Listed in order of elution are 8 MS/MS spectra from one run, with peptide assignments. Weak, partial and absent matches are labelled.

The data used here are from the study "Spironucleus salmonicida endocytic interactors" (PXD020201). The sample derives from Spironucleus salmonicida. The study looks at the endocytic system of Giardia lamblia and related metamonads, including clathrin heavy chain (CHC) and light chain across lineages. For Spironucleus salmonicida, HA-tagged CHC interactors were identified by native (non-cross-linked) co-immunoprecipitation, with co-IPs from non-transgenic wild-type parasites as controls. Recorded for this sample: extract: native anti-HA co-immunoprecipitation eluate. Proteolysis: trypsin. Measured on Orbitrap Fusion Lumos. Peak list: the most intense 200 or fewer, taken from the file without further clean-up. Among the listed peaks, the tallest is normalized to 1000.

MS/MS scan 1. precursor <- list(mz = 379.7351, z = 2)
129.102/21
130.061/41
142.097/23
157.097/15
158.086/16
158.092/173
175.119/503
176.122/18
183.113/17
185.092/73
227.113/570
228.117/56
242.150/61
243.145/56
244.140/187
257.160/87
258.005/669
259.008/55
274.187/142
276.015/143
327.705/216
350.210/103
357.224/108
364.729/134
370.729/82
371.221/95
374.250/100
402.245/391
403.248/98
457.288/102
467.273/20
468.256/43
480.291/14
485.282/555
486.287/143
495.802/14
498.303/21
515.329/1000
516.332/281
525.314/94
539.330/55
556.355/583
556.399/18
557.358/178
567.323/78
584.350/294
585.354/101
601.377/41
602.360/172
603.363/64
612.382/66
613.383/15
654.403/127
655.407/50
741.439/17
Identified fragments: no assignments
Sequences that fit: unknown
Precursor neutral mass: 757.456 Da

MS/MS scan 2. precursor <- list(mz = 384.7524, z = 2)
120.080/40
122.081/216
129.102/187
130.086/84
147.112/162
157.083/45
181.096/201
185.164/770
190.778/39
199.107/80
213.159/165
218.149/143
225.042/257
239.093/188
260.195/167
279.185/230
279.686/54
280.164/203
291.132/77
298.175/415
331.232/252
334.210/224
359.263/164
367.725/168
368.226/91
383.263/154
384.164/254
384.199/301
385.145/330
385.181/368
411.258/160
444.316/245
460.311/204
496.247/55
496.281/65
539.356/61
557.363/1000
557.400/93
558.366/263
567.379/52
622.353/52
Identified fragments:
mz,ion
147.112,y1
218.149,y2
331.232,y3
444.316,y4
557.400,y5
129.102,y1-H2O
130.086,y1-NH3
Sequences that fit:
1) NPILLAK (confidence 90%)
Intensity explained: 14%; Bond coverage: 5 of 6; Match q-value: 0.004; Precursor neutral mass: 767.490 Da

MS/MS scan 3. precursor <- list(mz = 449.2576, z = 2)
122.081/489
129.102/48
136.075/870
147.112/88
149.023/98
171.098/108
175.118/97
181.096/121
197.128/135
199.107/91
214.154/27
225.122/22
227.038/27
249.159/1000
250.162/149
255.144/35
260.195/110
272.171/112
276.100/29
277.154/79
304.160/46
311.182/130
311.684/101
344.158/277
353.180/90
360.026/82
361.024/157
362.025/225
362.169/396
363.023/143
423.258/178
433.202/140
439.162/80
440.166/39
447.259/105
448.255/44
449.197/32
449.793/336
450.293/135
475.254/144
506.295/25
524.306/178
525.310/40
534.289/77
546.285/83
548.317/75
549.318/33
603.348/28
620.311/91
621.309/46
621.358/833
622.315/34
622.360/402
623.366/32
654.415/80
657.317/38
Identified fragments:
mz,ion
147.112,y1
260.195,y2
423.258,y3
524.306,y4
621.358,y5
311.182,y5 2+
277.154,b2
475.254,b4
129.102,y1-H2O
506.295,y4-H2O
603.348,y5-H2O
620.311,b5-H2O
249.159,a2
447.259,a4
181.096,int(PT-H2O)
199.107,int(PT)
344.158,int(PTY-H2O)
362.169,int(PTY)
136.075,imm Y
250.162,a2 13C
311.684,y5 2+ 13C
525.310,y4 13C
621.309,b5-H2O 13C
622.315,b5-H2O 13C2
622.360,y5 13C
623.366,y5 13C2
Sequences that fit:
1) YIPTYLK (confidence 85%)
2) none of these (confidence 15%)
Intensity explained: 64%; Bond coverage: 5 of 6; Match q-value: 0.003; Precursor neutral mass: 896.501 Da

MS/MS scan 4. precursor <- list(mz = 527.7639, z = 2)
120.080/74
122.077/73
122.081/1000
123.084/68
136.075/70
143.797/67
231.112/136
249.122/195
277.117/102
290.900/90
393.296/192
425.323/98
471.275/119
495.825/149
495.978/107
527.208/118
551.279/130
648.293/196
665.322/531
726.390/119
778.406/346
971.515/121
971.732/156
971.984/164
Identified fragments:
mz,ion
551.279,y4
665.322,y5
778.406,y6
277.117,b2
648.293,y5-NH3
249.122,a2
120.080,imm F
Sequences that fit:
1) EFINEFQK (confidence 50%)
2) EFINFEQK (confidence 20%)
3) none of these (confidence 30%)
More than one peptide fits the precursor and some of the fragments.
Precursor neutral mass: 1053.513 Da

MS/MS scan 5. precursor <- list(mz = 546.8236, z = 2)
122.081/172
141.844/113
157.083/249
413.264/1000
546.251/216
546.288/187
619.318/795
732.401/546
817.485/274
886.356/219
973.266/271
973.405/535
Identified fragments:
mz,ion
619.318,b5
732.401,b6
Sequences that fit:
1) RVFTDIITK (confidence 55%)
2) none of these (confidence 45%)
Precursor neutral mass: 1091.633 Da

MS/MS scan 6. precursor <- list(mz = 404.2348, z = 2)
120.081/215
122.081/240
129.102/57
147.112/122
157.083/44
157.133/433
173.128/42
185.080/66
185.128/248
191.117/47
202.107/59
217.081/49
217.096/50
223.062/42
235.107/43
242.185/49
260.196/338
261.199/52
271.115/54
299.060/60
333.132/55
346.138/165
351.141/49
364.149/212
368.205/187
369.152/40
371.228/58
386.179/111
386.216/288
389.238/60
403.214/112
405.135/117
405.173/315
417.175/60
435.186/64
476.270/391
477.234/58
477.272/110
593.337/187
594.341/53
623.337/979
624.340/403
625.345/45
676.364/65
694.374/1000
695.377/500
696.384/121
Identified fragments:
mz,ion
147.112,y1
260.196,y2
389.238,y3
476.270,y4
623.337,y5
694.374,y6
185.128,b2
129.102,y1-H2O
242.185,y2-H2O
371.228,y3-H2O
676.364,y6-H2O
157.133,a2
217.081,int(SE)
217.096,int(FS-H2O)
235.107,int(FS)
346.138,int(FSE-H2O)
364.149,int(FSE)
435.186,int(AFSE)
477.234,int(FSEL)
120.081,imm F
261.199,y2 13C
477.272,y4 13C
624.340,y5 13C
625.345,y5 13C2
695.377,y6 13C
696.384,y6 13C2
Sequences that fit:
1) IAFSELK (confidence 98%)
Intensity explained: 73%; Bond coverage: 6 of 6; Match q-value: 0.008; Precursor neutral mass: 806.455 Da

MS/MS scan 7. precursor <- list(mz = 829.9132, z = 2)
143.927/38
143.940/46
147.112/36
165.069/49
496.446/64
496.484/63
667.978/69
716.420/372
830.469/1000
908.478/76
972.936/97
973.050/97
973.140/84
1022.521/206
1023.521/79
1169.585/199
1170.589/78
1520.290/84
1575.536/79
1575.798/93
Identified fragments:
mz,ion
147.112,y1
908.478,y8
1022.521,y9
1169.585,y10
1023.521,y9 13C
1170.589,y10 13C
Sequences that fit:
1) LTM(ox)QFNNTSQALFK (confidence 90%)
Intensity explained: 23%; Bond coverage: 4 of 13; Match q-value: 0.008; Precursor neutral mass: 1657.812 Da

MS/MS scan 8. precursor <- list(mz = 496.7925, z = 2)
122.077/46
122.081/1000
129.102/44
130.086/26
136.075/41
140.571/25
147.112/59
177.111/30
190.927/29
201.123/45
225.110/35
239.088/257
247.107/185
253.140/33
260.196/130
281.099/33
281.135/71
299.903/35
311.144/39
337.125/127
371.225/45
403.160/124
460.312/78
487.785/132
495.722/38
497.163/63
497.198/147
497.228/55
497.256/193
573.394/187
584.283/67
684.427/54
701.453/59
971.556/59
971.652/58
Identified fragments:
mz,ion
147.112,y1
260.196,y2
460.312,y4
573.394,y5
701.453,y6
129.102,y1-H2O
130.086,y1-NH3
684.427,y6-NH3
403.160,b3-NH3
487.785,parent-H2O 2+
136.075,imm Y
Sequences that fit:
1) QYQLSILK (confidence 95%)
Intensity explained: 26%; Bond coverage: 5 of 7; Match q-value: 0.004; Precursor neutral mass: 991.570 Da